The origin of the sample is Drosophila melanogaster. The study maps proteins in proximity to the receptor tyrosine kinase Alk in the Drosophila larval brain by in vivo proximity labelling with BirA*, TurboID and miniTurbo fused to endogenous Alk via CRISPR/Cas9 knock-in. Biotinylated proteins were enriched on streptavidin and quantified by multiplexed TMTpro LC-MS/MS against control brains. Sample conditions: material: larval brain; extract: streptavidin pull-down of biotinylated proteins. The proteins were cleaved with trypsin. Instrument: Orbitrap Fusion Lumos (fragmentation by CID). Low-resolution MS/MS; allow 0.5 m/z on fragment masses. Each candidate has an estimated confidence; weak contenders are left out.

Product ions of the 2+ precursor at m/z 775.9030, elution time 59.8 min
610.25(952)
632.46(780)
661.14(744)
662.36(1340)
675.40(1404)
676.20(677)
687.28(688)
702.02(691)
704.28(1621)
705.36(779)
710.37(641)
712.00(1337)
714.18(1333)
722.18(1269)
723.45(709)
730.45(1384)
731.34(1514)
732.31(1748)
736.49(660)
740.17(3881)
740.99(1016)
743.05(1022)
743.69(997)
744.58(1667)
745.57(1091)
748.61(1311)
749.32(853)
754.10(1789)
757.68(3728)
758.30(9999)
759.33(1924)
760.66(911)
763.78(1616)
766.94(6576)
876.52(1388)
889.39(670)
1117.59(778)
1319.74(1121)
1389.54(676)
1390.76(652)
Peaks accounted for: 675.40 -> y7, 889.39 -> y9 +VD, 662.36 -> b3 +[TMTpro]-EID, 876.52 -> b5 +VD, 1319.74 -> b10, 766.94 -> precursor-H2O++
Top candidate: [TMTpro]-EIDVDAVASDGR (confidence 90%)
Chemical formula: C58[13C]7H108N16[15N]2O25; Matched intensity: 20%; Source protein: Multifunctional protein r (r, P05990); Protein positions: 1148-1159; Species: Drosophila melanogaster; Precursor neutral mass: 1549.791 Da